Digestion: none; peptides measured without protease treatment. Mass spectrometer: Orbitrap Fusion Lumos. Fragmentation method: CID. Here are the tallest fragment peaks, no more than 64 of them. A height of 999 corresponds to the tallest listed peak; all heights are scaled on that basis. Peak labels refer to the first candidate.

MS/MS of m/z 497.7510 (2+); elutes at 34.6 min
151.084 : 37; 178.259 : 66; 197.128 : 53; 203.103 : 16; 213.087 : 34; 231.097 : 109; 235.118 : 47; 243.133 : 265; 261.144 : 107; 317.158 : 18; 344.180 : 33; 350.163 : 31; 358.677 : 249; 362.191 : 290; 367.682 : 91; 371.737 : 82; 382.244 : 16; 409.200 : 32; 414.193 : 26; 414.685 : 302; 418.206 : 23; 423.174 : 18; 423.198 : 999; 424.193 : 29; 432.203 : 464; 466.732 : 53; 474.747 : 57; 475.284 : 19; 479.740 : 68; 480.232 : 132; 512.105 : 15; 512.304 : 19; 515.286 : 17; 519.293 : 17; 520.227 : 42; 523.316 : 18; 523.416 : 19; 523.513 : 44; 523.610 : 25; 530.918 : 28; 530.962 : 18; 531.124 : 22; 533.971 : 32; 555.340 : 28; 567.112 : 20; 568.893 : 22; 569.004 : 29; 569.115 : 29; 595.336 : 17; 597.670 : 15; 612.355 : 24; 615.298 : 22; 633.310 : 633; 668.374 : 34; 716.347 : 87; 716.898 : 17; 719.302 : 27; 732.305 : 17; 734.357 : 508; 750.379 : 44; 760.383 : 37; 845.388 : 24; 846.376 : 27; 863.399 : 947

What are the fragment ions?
[(203.10, "internal TE-CO"), (213.09, "internal TE-H2O"), (231.10, "internal TE"), (235.12, "b2"), (243.13, "y2-H2O"), (261.14, "y2"), (317.16, "b6^2+"), (344.18, "y3-H2O"), (358.68, "b7-H2O^2+"), (362.19, "y3"), (367.68, "b7^2+"), (423.20, "b8-H2O^2+"), (432.20, "b8^2+"), (520.23, "b5"), (615.30, "b6-H2O"), (633.31, "b6"), (716.35, "b7-H2O"), (734.36, "b7"), (760.38, "y7"), (845.39, "b8-H2O"), (846.38, "b8-NH3"), (863.40, "b8")]

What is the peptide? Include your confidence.
HPNGNITEL - 99%

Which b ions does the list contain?
b2, b5, b6, b7 and b8.

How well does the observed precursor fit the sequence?
The error is -0.5 ppm, given a calculated m/z of 497.7513.

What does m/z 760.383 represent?
mz=760.383; ion=y7; description=the last 7 residues (NGNITEL), charge 1+

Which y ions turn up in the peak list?
y2, y3 and y7.